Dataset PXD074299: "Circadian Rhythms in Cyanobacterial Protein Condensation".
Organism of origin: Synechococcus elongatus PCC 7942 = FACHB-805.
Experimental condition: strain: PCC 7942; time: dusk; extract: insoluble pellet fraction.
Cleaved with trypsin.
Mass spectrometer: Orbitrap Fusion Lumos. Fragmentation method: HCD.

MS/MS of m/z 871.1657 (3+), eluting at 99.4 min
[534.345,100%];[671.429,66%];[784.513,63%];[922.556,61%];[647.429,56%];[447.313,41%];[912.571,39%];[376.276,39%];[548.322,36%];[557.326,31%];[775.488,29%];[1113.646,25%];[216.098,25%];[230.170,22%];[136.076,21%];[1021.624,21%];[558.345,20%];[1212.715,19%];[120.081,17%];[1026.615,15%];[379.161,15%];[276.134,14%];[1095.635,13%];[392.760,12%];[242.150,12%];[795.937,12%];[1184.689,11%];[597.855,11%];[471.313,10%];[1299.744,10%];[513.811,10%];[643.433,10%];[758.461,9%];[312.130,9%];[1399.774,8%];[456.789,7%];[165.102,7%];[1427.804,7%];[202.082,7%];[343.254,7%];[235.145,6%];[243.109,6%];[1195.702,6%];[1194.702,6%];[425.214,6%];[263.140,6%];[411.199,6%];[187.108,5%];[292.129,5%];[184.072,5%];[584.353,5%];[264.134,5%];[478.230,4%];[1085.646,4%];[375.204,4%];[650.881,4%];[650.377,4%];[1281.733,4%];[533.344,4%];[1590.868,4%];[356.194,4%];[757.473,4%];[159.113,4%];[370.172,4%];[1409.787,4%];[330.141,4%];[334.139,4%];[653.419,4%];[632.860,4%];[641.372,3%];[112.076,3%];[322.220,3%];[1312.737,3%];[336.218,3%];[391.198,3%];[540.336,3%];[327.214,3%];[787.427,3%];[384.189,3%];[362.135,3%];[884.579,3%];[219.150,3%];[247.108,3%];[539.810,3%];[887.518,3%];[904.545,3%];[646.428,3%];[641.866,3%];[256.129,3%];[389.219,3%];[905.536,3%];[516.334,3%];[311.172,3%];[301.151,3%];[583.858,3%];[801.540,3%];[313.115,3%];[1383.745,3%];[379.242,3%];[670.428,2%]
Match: (+229.16)-LQSILQNSVSQYVFQLSAK(+229.16) (confidence 99%)
Formula: C113[13C]8H197N27[15N]2O34; Monoisotopic mass: 2610.4787 Da; Error: -1.3 ppm; Matched intensity: 81%; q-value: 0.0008; Order taken from the database: none
Fragment annotation: imm(F) (120.081) | imm(Y) (136.076) | internal SV-CO (159.113) | internal NS-H2O (184.072) | internal SV (187.108) | internal NS (202.082) | internal QS (216.098) | tag ion (230.170) | internal YV-CO (235.145) | internal LQ (242.150) | internal QN (243.109) | internal YV (263.140) | internal QY-CO (264.134) | internal FQ (276.134) | internal QY (292.129) | internal NSV (301.151) | internal QNS-H2O (312.130) | internal QNS (330.141) | b(1) (343.254) | internal LQN (356.194) | internal VFQ (375.204) | y(1) (376.276) | internal SQY (379.161) | y(5)-H2O²⁺ (379.242) | internal FQL (389.219) | internal QYV (391.198) | y(2) (447.313) | b(2) (471.313) | internal VSQY (478.230) | y(3)-H2O (516.334) | y(3) (534.345) | b(3)-H2O (540.336) | b(3) (558.345) | a(4) (643.433) | y(4) (647.429) | b(4)-H2O (653.419) | b(4) (671.429) | y(5)-H2O (757.473) | y(5)-NH3 (758.461) | y(5) (775.488) | b(5) (784.513) | a(6) (884.579) | y(6)-H2O (904.545) | y(6)-NH3 (905.536) | b(6) (912.571) | y(6) (922.556) | y(7) (1021.624) | b(7) (1026.615) | a(8) (1085.646) | b(8)-H2O (1095.635) | b(8) (1113.646) | y(8) (1184.689) | b(9)-H2O (1194.702) | b(9)-H2O M+1 (1195.702) | b(9) (1212.715) | b(10)-H2O (1281.733) | b(10) (1299.744) | y(9) (1312.737) | y(10) (1399.774) | b(11)-H2O (1409.787) | b(11) (1427.804) | b(12) (1590.868)